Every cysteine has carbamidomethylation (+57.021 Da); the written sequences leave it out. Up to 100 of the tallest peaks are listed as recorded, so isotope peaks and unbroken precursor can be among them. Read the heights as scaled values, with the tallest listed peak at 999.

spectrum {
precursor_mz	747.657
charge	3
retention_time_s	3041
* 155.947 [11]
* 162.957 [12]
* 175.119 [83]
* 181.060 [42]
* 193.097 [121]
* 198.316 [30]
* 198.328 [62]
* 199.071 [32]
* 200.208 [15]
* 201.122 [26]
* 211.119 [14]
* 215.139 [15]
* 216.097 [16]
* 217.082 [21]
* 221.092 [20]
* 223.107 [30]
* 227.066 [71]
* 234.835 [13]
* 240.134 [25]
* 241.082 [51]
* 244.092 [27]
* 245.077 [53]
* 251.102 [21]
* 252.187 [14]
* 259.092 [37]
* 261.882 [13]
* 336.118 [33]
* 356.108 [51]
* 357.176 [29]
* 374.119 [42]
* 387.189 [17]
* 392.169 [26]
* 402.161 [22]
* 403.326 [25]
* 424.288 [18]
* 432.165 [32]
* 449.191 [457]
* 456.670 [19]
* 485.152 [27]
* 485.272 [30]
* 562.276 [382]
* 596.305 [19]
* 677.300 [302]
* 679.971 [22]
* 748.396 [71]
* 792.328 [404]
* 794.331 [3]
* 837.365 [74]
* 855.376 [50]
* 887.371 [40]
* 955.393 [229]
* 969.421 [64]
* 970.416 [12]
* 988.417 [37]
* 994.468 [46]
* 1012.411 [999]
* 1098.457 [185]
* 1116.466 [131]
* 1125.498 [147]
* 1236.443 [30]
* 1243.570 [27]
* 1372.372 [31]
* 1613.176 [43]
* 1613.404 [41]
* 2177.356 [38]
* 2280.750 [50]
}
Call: EDEEEKLNEIGYDDIGGCR
Certainty: 99%
Calculated mass: 2239.9539 Da
Matched intensity: 80%
Bond coverage: 11 of 18
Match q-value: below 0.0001
Organism: Schistosoma mansoni
Fragment ions: 1012.411 = y9 | 449.191 = y4 | 792.328 = y7 | 562.276 = y5 | 677.300 = y6 | 955.393 = y8 | 1098.457 = b9-18 | 1125.498 = y10 | 1116.466 = b9 | 193.097 = internal-GY-28 | 175.119 = y1 | 227.066 = b2-18 | 969.421 = b8-18 | 245.077 = b2 | 241.082 = internal-EE-18 | 356.108 = b3-18 | 855.376 = b7-18 | 374.119 = b3 | 259.092 = internal-EE | 336.118 = internal-GYD | 432.165 = y4-17 | 485.272 = internal-EKLN | 357.176 = internal-LNE | 485.152 = b4-18 | 244.092 = internal-NE | 392.169 = y3 | 217.082 = a2 | 221.092 = internal-GY | 387.189 = internal-EEK | 216.097 = internal-NE-28 | 970.416 = b8-18+i

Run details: Species sampled: Schistosoma mansoni. The sample: material: esophageal fragment of adult worm; time: adult, 45 days after mouse infection. Digestion: trypsin. The peptides were measured on Q Exactive HF.